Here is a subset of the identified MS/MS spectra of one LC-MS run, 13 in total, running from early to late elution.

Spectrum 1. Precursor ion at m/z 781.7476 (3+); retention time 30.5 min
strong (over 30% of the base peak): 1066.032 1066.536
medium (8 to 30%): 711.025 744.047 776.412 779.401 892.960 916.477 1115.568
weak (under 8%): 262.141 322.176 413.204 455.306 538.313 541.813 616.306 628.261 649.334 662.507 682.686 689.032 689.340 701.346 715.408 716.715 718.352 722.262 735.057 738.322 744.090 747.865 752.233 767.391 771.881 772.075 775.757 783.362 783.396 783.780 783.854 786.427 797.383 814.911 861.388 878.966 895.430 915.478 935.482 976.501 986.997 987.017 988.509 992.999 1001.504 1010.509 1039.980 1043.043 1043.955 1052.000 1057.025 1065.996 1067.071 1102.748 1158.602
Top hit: IVSASTRPSTANDKENLPSIDK - highly likely
Modified residues: none
Precursor mass error: +5.6 ppm
Matched intensity: 53%
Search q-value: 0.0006
Observed mass: 2342.221 Da
Order taken from the database: S3-A4, S5-R7, P8-N12, D13-K14, N16-L17, P18-I20, D21-K22
Peak labels:
ion	m/z
y2	262.141
internal-PSID	413.204
y20+++	711.025
b7	715.408
y21+++	744.047
b15++	779.401
y7	786.427
y15++	814.911
b17++	892.960
y8	915.478
b19-NH3++	976.501
y18++	986.997
y20-H2O++	1057.025
y20++	1066.032
y20++ isotope	1066.536
y21++	1115.568
y10	1158.602

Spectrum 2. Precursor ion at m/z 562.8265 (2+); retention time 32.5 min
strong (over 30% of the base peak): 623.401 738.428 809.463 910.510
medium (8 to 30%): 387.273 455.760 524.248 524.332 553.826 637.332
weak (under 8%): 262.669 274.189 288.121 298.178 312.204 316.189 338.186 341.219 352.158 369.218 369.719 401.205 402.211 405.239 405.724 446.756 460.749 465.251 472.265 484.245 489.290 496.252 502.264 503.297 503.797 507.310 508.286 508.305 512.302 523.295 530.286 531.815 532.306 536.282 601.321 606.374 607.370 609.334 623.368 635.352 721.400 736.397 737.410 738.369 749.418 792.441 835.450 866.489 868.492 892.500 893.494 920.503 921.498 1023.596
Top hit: TLTADVHIVR - almost certain
Modified residues: none
Precursor mass error: +3.1 ppm
Matched intensity: 82%
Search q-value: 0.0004
Observed mass: 1123.638 Da
Order taken from the database: V9-R10
Peak labels:
ion	m/z
y2	274.189
internal-TAD	288.121
b3-H2O	298.178
y5++	312.204
b3	316.189
b4-H2O	369.218
y6++	369.719
y3	387.273
internal-LTAD	401.205
y7++	405.239
y8-H2O++	446.756
y8++	455.760
b5-H2O	484.245
y9-H2O++	503.297
y9-H2O++ isotope	503.797
y4-NH3	507.310
y9++	512.302
y4	524.332
precursor-H2O++	553.826
b6	601.321
y5-NH3	606.374
y5	623.401
y6-NH3	721.400
y6	738.428
y7-NH3	792.441
y7	809.463
y8-H2O	892.500
y8-NH3	893.494
y8	910.510
y9	1023.596

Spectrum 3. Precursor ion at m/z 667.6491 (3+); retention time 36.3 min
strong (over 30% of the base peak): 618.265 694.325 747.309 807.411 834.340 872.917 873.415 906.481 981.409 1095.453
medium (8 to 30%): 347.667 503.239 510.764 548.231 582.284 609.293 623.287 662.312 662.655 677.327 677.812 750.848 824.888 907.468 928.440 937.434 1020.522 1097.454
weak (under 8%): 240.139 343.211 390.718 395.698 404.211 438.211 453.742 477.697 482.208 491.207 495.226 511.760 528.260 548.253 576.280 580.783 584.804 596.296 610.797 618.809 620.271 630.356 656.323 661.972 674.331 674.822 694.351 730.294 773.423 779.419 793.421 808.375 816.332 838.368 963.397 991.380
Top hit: TQAHGGAALVNFSEDC[Carbamidomethyl]PAR - almost certain
Modified residues: carbamidomethylation on C16
Precursor mass error: +4.2 ppm
Matched intensity: 59%
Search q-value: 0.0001
Observed mass: 1999.925 Da
Order taken from the database: T1-H4, G6-A7, P17-R19
Peak labels:
ion	m/z
y3	343.211
b8++	347.667
b9-NH3++	395.698
b9++	404.211
b4	438.211
b10++	453.742
y8-H2O++	482.208
y8++	491.207
b5	495.226
y4	503.239
b11++	510.764
y9++	548.231
y5	618.265
b13-H2O++	618.809
b7	623.287
precursor-NH3+++	661.972
b8	694.325
y6	747.309
a9	779.419
b9	807.411
y7-H2O	816.332
y7	834.340
b10	906.481
y8-H2O	963.397
y8	981.409
b11	1020.522
y9	1095.453

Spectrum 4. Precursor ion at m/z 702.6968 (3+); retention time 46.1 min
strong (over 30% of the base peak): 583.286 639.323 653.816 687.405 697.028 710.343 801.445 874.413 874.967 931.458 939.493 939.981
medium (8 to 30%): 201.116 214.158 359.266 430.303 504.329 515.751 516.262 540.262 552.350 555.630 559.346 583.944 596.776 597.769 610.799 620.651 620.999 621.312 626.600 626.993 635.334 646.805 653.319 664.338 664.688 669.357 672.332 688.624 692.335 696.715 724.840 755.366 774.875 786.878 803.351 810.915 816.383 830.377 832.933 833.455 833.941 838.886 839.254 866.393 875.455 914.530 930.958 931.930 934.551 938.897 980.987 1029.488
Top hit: DLEKEREEYLNQEALVK - almost certain
Modified residues: none
Precursor mass error: +2.1 ppm
Matched intensity: 39%
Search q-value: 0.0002
Observed mass: 2105.069 Da
Order taken from the database: D1-L2, E5-E8, V16-K17
Peak labels:
ion	m/z
y3	359.266
y4	430.303
y5	559.346
b9++	596.776
b10++	653.319
y6	687.405
precursor-NH3+++	697.028
b11++	710.343
y7	801.445
y13++	810.915
b13-NH3++	830.377
b13++	838.886
b14++	874.413
y14++	874.967
y8	914.530
b15++	930.958
y15++	939.493
b8	1029.488

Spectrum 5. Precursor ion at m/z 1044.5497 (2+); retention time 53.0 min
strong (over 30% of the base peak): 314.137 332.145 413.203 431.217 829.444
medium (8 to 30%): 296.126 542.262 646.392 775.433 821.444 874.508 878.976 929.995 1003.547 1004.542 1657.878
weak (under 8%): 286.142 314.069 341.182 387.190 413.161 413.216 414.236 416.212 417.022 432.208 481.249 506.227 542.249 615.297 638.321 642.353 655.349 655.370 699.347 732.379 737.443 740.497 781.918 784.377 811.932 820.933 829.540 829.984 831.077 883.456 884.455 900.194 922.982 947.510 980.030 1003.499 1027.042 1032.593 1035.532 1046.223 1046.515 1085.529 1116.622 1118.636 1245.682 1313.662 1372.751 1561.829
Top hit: [Acetyl]-STTVPSTQQIEVEETIKR - almost certain
Modified residues: acetylation on the N-terminus
Precursor mass error: +4.9 ppm
Matched intensity: 68%
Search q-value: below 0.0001
Observed mass: 2087.085 Da
Order taken from the database: P5-S6, E14-R18
Peak labels:
ion	m/z
internal-PST	286.142
b3-H2O	314.137
b3	332.145
b4-H2O	413.203
b4	431.217
internal-PSTQQ	542.262
b6	615.297
y5	646.392
y6	775.433
y14-NH3++	820.933
y14++	829.444
y7	874.508
y15++	878.976
y17++	980.030
y8	1003.547
y8 isotope	1004.542
precursor-H2O++	1035.532
y9	1116.622
b12	1313.662
y11	1372.751
y14	1657.878

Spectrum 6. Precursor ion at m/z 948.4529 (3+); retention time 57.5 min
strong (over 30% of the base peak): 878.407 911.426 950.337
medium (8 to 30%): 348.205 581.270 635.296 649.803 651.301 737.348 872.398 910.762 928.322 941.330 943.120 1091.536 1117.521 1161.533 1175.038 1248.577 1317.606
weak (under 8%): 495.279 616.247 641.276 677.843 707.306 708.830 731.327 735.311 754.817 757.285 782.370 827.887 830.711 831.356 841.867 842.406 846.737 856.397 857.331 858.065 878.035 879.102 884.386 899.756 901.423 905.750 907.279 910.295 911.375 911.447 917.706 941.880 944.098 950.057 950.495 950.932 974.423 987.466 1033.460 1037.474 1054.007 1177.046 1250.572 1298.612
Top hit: IPHFDEMNIIATYHPADKDYGHMK - highly likely
Modified residues: none
Precursor mass error: +5.7 ppm
Matched intensity: 35%
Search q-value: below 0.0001
Observed mass: 2842.337 Da
Order taken from the database: I1-H3, E6-M7, N8-T12, P15-D17, K18-D19, Y20-K24
Peak labels:
ion	m/z
b3	348.205
b4	495.279
y10++	581.270
y5	635.296
y11-NH3++	641.276
y11++	649.803
y12++	731.327
y7	878.407
y17++	987.466
y19++	1117.521
y10	1161.533
y20++	1175.038
y21++	1248.577
y11	1298.612

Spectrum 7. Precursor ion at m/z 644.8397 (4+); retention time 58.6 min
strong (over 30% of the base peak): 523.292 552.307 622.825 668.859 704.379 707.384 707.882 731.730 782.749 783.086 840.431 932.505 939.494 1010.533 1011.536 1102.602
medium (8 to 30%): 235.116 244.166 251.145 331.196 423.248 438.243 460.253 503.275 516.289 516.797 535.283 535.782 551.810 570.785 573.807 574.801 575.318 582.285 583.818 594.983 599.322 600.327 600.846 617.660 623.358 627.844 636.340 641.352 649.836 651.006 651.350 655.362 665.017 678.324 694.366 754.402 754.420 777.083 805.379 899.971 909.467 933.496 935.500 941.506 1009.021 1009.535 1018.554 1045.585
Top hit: TEGPIQARPPDVAPHAVGFSAFSPK - highly likely
Modified residues: none
Precursor mass error: +4.4 ppm
Matched intensity: 37%
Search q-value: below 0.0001
Observed mass: 2575.330 Da
Order taken from the database: T1-E2, G3-Q6, A7-D11, V12-A13, P14-H15, G18-F19, S20-F22, P24-K25
Peak labels:
ion	m/z
y2	244.166
y3	331.196
y4-H2O	460.253
y12++	622.825
y6	636.340
y13-NH3++	649.836
y19+++	651.006
y14++	707.882
y23+++	782.749
y23+++ isotope	783.086
y8	840.431
b9-H2O	932.505
b9-NH3	933.496
y9	939.494
y10	1010.533

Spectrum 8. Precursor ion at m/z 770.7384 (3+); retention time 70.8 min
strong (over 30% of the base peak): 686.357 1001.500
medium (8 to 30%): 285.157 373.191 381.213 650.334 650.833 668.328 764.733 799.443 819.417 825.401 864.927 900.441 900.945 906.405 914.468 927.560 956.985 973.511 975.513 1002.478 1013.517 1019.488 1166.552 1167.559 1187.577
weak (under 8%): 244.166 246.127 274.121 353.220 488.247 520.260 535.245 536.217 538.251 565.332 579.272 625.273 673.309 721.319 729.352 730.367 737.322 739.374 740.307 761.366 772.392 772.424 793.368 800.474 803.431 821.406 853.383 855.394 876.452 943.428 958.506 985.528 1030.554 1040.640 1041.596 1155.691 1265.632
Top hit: QGVLIASALIC[Carbamidomethyl]IQHTEATC[Carbamidomethyl]PK - highly likely
Modified residues: carbamidomethylation on C11 and carbamidomethylation on C19
Precursor mass error: +2.7 ppm
Matched intensity: 27%
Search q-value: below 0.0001
Observed mass: 2309.193 Da
Order taken from the database: Q1-V3, A8-L9, I10-Q13, H14-T15, E16-C19, P20-K21
Peak labels:
ion	m/z
y2	244.166
b3	285.157
b4-NH3	381.213
b6-NH3	565.332
y12++	729.352
precursor-H2O+++	764.733
b15++	803.431
y14++	821.406
y15++	864.927
y16++	900.441
y16++ isotope	900.945
y8	943.428
y17++	956.985
y18++	1013.517
y10-H2O	1166.552
y10-NH3	1167.559
Looks chimeric with: C[Carbamidomethyl]LVFINAWSSEGR, 2+, precursor 769.88. Ions: b2 274.121, b3 373.191, b4 520.260, y5 535.245, y8 906.405, y9 1019.488, y11 1265.632

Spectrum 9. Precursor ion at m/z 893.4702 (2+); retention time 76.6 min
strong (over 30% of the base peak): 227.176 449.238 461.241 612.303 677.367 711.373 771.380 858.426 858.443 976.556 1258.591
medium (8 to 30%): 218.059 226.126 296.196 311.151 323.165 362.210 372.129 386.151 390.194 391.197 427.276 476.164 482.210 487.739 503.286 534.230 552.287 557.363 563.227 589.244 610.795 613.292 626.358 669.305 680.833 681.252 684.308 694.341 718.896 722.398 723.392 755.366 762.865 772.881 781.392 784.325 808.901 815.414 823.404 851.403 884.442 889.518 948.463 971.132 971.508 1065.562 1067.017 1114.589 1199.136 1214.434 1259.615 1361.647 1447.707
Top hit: LLLSTGDDIFVYSTNK - almost certain
Modified residues: none
Precursor mass error: +3.5 ppm
Matched intensity: 31%
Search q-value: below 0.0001
Observed mass: 1784.926 Da
Order taken from the database: L3-T5, G6-D8, T14-K16
Peak labels:
ion	m/z
b2	227.176
y3	362.210
y4	449.238
y5	612.303
y6-NH3	694.341
y6	711.373
y14-H2O++	771.380
b8	815.414
y7	858.443
y8	971.508
y11	1258.591

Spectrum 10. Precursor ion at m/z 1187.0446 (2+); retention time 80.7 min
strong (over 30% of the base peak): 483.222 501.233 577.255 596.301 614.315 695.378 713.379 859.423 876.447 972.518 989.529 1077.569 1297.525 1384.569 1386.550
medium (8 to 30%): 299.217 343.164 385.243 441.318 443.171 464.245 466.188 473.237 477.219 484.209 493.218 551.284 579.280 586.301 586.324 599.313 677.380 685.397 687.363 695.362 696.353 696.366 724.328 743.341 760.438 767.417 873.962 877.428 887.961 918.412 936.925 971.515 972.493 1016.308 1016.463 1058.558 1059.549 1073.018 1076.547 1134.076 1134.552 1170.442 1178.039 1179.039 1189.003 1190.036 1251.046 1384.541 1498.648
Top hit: NDLGTIVYISPC[Carbamidomethyl]GQMFTDADR - highly likely
Modified residues: carbamidomethylation on C12
Precursor mass error: -1.3 ppm
Matched intensity: 59%
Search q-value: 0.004
Observed mass: 2372.075 Da
Order taken from the database: N1-L3, G4-T5, P11-M15, T17-R21
Peak labels:
ion	m/z
b3	343.164
internal-LGTI	385.243
internal-PC[Carbamidomethyl]GQ	443.171
a5	473.237
b5-H2O	483.222
b5-NH3	484.209
b5	501.233
y5	577.255
b6-H2O	596.301
b6	614.315
b7-H2O	695.378
b7-NH3	696.353
b7	713.379
y6	724.328
b8-NH3	859.423
b8	876.447
y16++	936.925
b9-H2O	971.515
b9-NH3	972.493
b9	989.529
b10-H2O	1058.558
b10-NH3	1059.549
b10	1076.547
precursor-H2O++	1178.039
y11	1297.525
y12	1384.569

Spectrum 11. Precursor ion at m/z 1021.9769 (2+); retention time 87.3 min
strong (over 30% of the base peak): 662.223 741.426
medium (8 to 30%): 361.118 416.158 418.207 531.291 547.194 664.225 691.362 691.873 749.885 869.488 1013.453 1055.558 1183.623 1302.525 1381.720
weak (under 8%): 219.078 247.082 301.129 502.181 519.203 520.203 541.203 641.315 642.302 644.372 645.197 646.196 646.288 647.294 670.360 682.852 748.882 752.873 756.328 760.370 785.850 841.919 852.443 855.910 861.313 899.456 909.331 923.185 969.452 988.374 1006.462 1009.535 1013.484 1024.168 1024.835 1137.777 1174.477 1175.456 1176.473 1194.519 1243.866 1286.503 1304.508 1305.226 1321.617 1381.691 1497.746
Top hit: DMNWDPTQWQPLIQDR - almost certain
Modified residues: none
Precursor mass error: +3.7 ppm
Matched intensity: 69%
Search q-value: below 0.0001
Observed mass: 2041.939 Da
Order taken from the database: D1-N3, P6-T7, Q14-R16
Peak labels:
ion	m/z
a2	219.078
internal-NW	301.129
b3	361.118
internal-NWD	416.158
y3	418.207
a4	519.203
y4	531.291
b4	547.194
y5	644.372
b5-NH3	645.197
b5	662.223
y11-NH3++	682.852
y11++	691.362
y6	741.426
y12++	748.882
y13++	841.919
y7-NH3	852.443
y7	869.488
b8	988.374
precursor-NH3++	1013.453
y8	1055.558
b9	1174.477
y9	1183.623
b10	1302.525
y11	1381.720

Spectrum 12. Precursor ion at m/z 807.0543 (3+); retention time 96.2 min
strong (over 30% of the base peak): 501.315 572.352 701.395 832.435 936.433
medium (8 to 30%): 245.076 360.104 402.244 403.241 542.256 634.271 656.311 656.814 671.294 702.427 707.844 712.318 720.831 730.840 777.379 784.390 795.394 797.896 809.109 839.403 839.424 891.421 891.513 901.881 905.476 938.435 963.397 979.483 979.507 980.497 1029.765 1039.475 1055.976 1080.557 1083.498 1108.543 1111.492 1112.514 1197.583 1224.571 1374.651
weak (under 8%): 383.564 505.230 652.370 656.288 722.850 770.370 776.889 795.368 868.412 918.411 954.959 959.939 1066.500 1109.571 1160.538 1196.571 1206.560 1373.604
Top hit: VTGKEYEEFLDEFMEAVVQR - almost certain
Modified residues: none
Precursor mass error: -0.1 ppm
Matched intensity: 59%
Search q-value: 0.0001
Observed mass: 2418.141 Da
Order taken from the database: T2-E8, V18-R20
Peak labels:
ion	m/z
internal-DE	245.076
y3	402.244
y4	501.315
internal-EFLD	505.230
b9++	542.256
y5	572.352
b11++	656.311
b11++ isotope	656.814
y6	701.395
b12-NH3++	712.318
b12++	720.831
y13-H2O++	797.896
y7	832.435
b8-H2O	918.411
b8	936.433
b16++	959.939
y8	979.507
b9	1083.498
y9	1108.543
y19++	1160.538
b10	1196.571
y10-NH3	1206.560

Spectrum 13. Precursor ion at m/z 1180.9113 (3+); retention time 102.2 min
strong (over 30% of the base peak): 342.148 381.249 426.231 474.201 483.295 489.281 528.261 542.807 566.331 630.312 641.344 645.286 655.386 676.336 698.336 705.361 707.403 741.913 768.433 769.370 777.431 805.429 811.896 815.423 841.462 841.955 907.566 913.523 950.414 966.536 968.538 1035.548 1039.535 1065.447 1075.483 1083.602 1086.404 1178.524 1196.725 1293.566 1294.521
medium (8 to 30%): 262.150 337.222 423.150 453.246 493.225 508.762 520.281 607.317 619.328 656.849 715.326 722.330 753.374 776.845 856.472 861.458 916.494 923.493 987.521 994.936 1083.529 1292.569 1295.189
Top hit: LIQQTADTIVATGLAAAGYQYVNLDDC[Carbamidomethyl]WQVSR - highly likely
Modified residues: carbamidomethylation on C27
Precursor mass error: -6.6 ppm
Matched intensity: 19%
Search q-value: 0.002
Observed mass: 3539.712 Da
Order taken from the database: L1-Q4, T5-A6, D7-V10, A11-V22, D26-W28, Q29-V30, S31-R32
Peak labels:
ion	m/z
y2	262.150
b3-H2O	337.222
b4	483.295
y4	489.281
b5-H2O	566.331
b6	655.386
b7-NH3	753.374
y7	950.414
b9-H2O	966.536
y8	1065.447
b10	1083.602
y9	1178.524
y10	1292.569

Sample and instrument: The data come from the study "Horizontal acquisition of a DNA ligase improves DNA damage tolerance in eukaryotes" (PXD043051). This one is from Adineta vaga. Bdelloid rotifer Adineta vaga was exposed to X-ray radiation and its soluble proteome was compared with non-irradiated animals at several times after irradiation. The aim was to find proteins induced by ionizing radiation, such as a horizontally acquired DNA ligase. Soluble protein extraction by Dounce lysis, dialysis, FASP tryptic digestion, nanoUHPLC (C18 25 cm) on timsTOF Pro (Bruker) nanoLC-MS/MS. Experimental condition: material: whole animal soluble protein extract. The digestion used trypsin. Data acquired on timsTOF Pro.